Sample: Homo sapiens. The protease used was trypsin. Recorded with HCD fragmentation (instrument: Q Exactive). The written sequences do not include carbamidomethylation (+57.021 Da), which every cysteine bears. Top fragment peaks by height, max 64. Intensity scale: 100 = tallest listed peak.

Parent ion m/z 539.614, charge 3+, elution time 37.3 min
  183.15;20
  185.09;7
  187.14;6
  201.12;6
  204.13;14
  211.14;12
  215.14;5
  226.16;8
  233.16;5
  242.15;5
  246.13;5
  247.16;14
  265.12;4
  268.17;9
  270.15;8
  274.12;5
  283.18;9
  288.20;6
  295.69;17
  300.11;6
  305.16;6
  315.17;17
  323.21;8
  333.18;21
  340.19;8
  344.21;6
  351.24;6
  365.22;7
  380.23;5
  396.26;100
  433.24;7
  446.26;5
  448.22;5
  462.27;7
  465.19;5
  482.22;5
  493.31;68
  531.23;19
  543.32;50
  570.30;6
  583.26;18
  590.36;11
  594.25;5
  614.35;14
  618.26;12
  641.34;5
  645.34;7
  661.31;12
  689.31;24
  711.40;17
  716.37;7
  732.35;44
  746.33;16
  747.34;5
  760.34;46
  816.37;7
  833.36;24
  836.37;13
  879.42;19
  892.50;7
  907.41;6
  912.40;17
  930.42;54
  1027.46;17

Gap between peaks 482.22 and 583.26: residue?
The distance between the peaks is 101.04, which fits the residue mass of threonine (T), 101.05.

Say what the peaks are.
183.15 [int PL-CO]; 185.09 [int PS]; 211.14 [int PL]; 226.16 [b2]; 247.16 [b5^2+]; 265.12 [int YT]; 268.17 [int PLG]; 295.69 [b6^2+]; 305.16 [y2-NH3]; 344.21 [b7^2+]; 365.22 [int PLGP]; 396.26 [b4]; 462.27 [int PLGPP]; 465.19 [y3-NH3]; 482.22 [y3]; 493.31 [b5]; 583.26 [y4]; 590.36 [b6]; 746.33 [y5]; 833.36 [y6]; 912.40 [y7-H2O]; 930.42 [y7]; 1027.46 [y8]

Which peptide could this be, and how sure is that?
KPLGPPPPSYTCFR
Reliability: 0.98

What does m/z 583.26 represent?
The ion y4 accounts for m/z 583.26: the last 4 residues (TCFR), charge 1+.

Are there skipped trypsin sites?
It has none.